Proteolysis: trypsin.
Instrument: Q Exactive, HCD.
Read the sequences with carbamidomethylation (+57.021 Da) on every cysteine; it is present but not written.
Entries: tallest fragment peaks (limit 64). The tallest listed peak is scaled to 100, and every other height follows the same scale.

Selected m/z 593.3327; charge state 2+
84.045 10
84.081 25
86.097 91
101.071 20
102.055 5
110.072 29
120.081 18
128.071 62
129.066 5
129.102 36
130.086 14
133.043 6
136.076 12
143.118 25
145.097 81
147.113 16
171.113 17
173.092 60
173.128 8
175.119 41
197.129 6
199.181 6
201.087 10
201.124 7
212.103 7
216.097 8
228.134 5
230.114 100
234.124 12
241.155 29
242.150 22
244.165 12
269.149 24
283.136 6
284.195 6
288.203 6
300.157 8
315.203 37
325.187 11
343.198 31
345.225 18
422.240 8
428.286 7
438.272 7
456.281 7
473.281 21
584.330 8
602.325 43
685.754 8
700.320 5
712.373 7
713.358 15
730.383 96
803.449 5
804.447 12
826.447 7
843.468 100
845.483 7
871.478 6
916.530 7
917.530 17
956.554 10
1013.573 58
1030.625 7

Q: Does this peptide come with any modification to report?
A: Nope.

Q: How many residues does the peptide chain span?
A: 11 amino acid residues.

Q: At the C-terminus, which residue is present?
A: Arginine, written R.

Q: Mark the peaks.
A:
y1 +R	175.119
y2 +I	288.203
y3 +G	345.225
y4 +Q	473.281
y5 +E	602.325
y6 +Q	730.383
y7 +L	843.468
y7^2	422.240
y8 +L	956.554
y9 +G	1013.573
b2 +TA	173.092
b3 +G	230.114
b4 +L	343.198
b5 +L	456.281
y6-H2O	712.373
y6-NH3	713.358
y7-NH3	826.447
b3-H2O	212.103
b4-H2O	325.187
b5-H2O	438.272
a2	145.097
a4	315.203
a5	428.286
AG internal	129.066
GL-CO internal	143.118
GL internal	171.113
LQ internal	242.150
GLL internal	284.195
immonium E-H2O	84.045
immonium L/I	86.097
immonium Q	101.071
immonium E	102.055

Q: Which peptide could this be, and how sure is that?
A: TAGLLQEQGIR
Assignment confidence: firm

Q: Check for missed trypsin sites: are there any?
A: No missed sites.

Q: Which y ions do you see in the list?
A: y1, y2, y3, y4, y5, y6, y7, y8 and y9.

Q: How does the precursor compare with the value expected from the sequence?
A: The deviation from the calculated m/z of 593.3329 is -0.4 ppm.